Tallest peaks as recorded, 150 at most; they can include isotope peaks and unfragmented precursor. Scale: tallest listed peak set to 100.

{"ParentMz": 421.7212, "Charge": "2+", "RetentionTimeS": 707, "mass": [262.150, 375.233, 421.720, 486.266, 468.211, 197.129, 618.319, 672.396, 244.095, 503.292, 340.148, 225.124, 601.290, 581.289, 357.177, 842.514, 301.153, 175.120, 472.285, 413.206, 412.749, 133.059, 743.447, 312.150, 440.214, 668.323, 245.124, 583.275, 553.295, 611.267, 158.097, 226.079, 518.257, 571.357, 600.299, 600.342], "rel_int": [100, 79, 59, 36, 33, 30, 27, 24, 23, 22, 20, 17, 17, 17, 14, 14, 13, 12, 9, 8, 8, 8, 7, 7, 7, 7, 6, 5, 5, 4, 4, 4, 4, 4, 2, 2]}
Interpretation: [Gln->pyro-Glu]-QLDQLSR
Conf.: 98%
Lower-ranked matches: none
PTMs: cyclisation to pyroglutamate on the N-terminus
Mass error: -1.8 ppm
Intensity explained: 82%
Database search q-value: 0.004
From protein: SCY1-like protein 2 (Scyl2, Q8CFE4)
Organism: Mus musculus
Order not shown by the fragments: Q1-L2
Peaks accounted for: y1 175.120; a2 197.129; b2 225.124; y2-NH3 245.124; y2 262.150; y5-NH3(2+) 301.153; a3 312.150; b3 340.148; int LDQ 357.177; y3 375.233; precursor-NH3(2+) 413.206; precursor(2+) 421.720; a4 440.214; b4 468.211; y4-NH3 486.266; y4 503.292; a5 553.295; b5 581.289; y5-H2O 600.299; y5-NH3 601.290; y5 618.319; b6 668.323

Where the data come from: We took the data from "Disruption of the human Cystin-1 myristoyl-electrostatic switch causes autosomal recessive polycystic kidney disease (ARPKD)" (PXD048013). The biological material was derived from Mus musculus. The study examines how a myristoyl-electrostatic switch regulates trafficking of cystin, the protein mutated in a form of autosomal recessive polycystic kidney disease. Tandem affinity purification of tagged bait proteins from stable mouse cell lines, followed by mass spectrometry, was used to find cystin-interacting partners, with negative-control pull-downs for comparison. The sample: material: tandem affinity purification eluate from stable cell line lysate. The proteins were cleaved with trypsin. The instrument used was TripleTOF 5600.